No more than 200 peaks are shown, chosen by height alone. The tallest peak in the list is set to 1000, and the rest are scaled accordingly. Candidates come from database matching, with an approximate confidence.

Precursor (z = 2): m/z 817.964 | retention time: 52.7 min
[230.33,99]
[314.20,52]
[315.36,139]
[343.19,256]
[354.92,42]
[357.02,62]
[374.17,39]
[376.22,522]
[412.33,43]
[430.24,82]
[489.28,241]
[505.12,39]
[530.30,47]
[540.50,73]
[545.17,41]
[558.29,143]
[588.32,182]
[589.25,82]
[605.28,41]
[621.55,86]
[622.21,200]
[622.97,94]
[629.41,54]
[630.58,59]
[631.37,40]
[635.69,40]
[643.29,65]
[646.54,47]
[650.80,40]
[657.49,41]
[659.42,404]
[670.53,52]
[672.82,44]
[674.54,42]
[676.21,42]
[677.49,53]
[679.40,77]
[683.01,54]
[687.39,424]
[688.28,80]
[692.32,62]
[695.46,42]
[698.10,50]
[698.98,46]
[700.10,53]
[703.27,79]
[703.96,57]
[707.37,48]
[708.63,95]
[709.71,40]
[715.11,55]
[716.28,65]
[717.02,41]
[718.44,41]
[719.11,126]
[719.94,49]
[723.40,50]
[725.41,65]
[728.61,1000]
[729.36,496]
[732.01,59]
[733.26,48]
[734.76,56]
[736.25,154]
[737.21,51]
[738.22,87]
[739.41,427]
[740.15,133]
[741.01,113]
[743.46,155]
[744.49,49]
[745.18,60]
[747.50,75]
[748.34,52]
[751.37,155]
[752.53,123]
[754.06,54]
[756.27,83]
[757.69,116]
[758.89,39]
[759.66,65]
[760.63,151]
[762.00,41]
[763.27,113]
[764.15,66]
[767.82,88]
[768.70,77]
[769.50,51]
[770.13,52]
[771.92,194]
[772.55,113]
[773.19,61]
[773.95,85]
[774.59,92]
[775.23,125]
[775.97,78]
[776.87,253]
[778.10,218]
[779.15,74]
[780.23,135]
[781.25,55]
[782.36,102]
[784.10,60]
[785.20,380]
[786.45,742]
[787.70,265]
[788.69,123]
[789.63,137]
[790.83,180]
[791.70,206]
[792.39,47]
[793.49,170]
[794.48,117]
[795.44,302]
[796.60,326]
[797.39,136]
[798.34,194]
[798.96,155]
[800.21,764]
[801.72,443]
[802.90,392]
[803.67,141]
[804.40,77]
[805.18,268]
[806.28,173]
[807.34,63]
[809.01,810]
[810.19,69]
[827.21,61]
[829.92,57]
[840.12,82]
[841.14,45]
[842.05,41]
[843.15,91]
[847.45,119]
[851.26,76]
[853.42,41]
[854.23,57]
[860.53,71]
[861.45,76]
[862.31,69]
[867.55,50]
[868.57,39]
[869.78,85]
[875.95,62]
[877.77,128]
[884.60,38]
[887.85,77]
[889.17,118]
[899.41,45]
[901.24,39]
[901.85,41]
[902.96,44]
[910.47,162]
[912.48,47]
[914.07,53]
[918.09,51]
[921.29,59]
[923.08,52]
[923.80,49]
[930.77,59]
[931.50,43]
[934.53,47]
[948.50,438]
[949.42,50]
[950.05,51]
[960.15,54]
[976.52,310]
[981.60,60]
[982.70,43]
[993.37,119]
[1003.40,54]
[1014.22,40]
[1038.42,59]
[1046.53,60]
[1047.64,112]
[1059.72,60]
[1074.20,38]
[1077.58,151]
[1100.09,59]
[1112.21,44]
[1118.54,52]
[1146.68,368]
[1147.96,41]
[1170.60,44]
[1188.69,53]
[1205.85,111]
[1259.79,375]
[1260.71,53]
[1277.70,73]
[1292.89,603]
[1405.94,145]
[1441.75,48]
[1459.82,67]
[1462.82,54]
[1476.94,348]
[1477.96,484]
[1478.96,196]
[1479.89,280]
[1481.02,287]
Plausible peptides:
1. [+229.1629]-LSQEC[+57.0215]EK[+42.0106]LK[+229.1629] (prob. 99%)
Molecular formula: C65[13C]8H125N15[15N]2O22S
Calculated monoisotopic mass: 1633.9115 Da
Matched intensity: 22%
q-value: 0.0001
Protein's organism: Homo sapiens
Precursor neutral mass: 1633.913 Da
Explained peaks:
809.01  precursor-H2O^2+
1292.89  y8
376.22  y1
948.50  y5
687.39  b4
659.42  y3
1259.79  b8
1146.68  b7
976.52  b6
343.19  b1
489.28  y2
1077.58  y6
558.29  b3
315.36  a1
847.45  b5
1205.85  y7
430.24  b2
688.28  b4 13C
1260.71  b8 13C
949.42  y5 13C
412.33  b2-H2O

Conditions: Species of origin: Homo sapiens. Paired high grade serous ovarian cancer cell lines taken from three patients before and after acquiring platinum resistance were treated with carboplatin (8 and 24 hours) or vehicle, in biological triplicate, and profiled by multiomics to find pathways linked to resistance. These runs are the acetylome of the cell lines, multiplexed as six TMT-10plex groups, each with a pooled bridge channel. Sample conditions: material: cells; health: high grade serous ovarian cancer; extract: acetyl-lysine peptide enrichment (acetylome); multiplexed conditions: cell line pairs (platinum-sensitive and resistant), carboplatin 8 h, 24 h or vehicle, plus bridge channel. The digest was prepared with trypsin. MS2 spectra: CID, acquired on Orbitrap Fusion. Fragments were measured at unit resolution, so match them within 0.5 m/z.